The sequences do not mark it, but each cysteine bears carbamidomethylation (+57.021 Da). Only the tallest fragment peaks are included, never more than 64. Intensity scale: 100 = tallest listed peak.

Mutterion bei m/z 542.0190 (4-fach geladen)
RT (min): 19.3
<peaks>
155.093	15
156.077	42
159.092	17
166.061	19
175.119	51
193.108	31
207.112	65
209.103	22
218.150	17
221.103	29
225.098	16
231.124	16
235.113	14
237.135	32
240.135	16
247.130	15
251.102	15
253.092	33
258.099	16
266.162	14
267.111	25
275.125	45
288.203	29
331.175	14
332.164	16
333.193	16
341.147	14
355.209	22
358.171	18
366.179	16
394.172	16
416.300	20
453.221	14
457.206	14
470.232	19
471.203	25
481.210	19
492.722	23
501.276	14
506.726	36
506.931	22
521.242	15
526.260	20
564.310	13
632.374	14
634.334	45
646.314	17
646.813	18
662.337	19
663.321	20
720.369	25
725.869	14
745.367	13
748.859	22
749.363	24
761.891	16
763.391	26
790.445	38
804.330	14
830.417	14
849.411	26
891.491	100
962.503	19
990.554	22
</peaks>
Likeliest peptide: YAGNTHAHADHVTGTSELRK [strong]
Modified residues: none; Formula: C91H141N31O31; Theoretical neutral mass: 2164.0410 Da; Backbone bonds with an ion: 7 of 19; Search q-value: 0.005; Protein match: Persulfide dioxygenase ETHE1, mitochondrial (M513_07379, A0A085NC71); Neutral mass: 2164.047 Da; Order not fixed by the main ion series: Y1-A7, H8-D10, G14-T15, S16-E17, L18-K20
Peak annotations: 891.491: y8+ | 207.112: a2+ | 790.445: y7+ | 990.554: y9+ | 416.300: y3+ | 632.374: y5+ | 725.869: y13++ | 564.310: y10++

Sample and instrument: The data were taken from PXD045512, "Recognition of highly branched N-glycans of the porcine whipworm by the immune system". Organism: Trichuris suis. The study characterises N-glycans of the porcine whipworm Trichuris suis and tests their recognition by lectins, C-reactive protein and infected pig sera using a natural glycan microarray. The deposited LC-MS/MS run is a proteomic identification of a selected SDS-PAGE gel band from worm material. The proteins were cleaved with trypsin. The instrument used was Q Exactive.